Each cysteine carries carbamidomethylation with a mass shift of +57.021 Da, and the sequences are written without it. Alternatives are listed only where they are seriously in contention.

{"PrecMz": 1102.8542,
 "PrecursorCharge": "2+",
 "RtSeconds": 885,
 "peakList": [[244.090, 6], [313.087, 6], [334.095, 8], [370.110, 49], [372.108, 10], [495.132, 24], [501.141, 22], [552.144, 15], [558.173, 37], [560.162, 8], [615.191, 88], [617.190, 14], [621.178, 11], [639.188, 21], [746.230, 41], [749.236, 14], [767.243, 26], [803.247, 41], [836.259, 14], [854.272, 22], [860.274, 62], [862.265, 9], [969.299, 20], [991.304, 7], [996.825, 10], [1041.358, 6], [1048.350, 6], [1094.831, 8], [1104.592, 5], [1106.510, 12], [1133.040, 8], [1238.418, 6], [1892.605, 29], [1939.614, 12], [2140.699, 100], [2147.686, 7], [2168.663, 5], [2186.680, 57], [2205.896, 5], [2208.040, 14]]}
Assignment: SCSCGSGASDMGGMGGMGGMGM(+15.99)M(+15.99) (prob. 0.99)
Modified residues: oxidation on M22 and oxidation on M23
Elemental formula: C77H129N25O34S8
Error: +1.8 ppm
Explained intensity: 66%
Bonds covered: 16 of 22
Precursor neutral mass: 2203.694 Da
Peak annotations: y2 313.087 | y3 370.110 | b4 495.132 | y4 501.141 | b5 552.144 | y5 558.173 | y6 615.191 | b6-18 621.178 | b6 639.188 | y7 746.230 | b8-18 749.236 | b8 767.243 | y8 803.247 | b9-18 836.259 | b9 854.272 | y9 860.274 | b10 969.299 | y10 991.304 | y12-64 1041.358 | y11 1048.350 | b21 1892.605 | y21-18 1939.614

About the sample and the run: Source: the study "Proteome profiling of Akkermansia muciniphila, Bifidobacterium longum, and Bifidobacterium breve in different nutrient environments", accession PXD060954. Sample organism: Akkermansia muciniphila ATCC BAA-835. Sample details: strain: ATCC BAA-835; treatment: monoculture; medium: BHI base medium; material: cell pellet; time: 24 h. The protease here was trypsin. MS/MS acquired on timsTOF Pro.